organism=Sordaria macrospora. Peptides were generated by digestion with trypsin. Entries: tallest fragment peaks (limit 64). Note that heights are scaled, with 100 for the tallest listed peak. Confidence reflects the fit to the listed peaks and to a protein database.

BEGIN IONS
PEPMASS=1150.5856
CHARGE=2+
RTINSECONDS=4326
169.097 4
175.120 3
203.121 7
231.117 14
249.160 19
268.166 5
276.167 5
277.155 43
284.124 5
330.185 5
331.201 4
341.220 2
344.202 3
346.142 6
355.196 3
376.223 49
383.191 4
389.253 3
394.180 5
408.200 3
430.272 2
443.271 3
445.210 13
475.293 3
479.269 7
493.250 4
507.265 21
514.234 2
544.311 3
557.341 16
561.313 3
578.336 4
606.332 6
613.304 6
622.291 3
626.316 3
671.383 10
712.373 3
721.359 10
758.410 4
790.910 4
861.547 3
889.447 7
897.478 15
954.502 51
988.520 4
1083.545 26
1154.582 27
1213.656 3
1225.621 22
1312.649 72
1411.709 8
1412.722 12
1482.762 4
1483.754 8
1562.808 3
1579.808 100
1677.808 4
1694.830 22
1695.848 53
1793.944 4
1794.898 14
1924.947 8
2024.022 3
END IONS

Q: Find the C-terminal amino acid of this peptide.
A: R = arginine.

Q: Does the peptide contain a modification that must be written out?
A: No.

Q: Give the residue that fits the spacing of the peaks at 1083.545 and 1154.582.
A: The residue matching the gap of 71.037 is alanine (A), residue mass 71.037.

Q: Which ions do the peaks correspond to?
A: 169.097 is internal-PA, 175.120 is y1, 203.121 is internal-VM-CO, 231.117 is internal-VM, 249.160 is a2, 268.166 is internal-PAV, 276.167 is y2, 277.155 is b2, 284.124 is internal-DPA, 330.185 is internal-VMV, 344.202 is internal-IVM, 346.142 is internal-MVD, 355.196 is internal-PAVS, 376.223 is b3, 383.191 is internal-VDPA, 389.253 is y3, 443.271 is internal-IVMV, 445.210 is internal-VMVD, 479.269 is a4, 507.265 is b4, 557.341 is y5, 578.336 is a5, 606.332 is b5, 671.383 is y6, 721.359 is b6, 889.447 is b8, 897.478 is y8, 954.502 is y9, 988.520 is b9, 1083.545 is y10, 1154.582 is y11, 1225.621 is y12, 1312.649 is y13, 1411.709 is y14, 1412.722 is y14 isotope, 1482.762 is y15, 1579.808 is y16, 1677.808 is y17-NH3, 1694.830 is y17, 1924.947 is y19, 2024.022 is y20

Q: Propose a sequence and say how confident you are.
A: {"YIVMVDPAVSAAEGPENPALTR": 0.99}

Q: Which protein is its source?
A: Probable alpha/beta-glucosidase agdC (SMACR_08332, A0A8S8ZNX0), residues 355 to 376.

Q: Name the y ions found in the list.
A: y1, y2, y3, y5, y6, y8, y9, y10, y11, y12, y13, y14, y15, y16, y17, y19 and y20.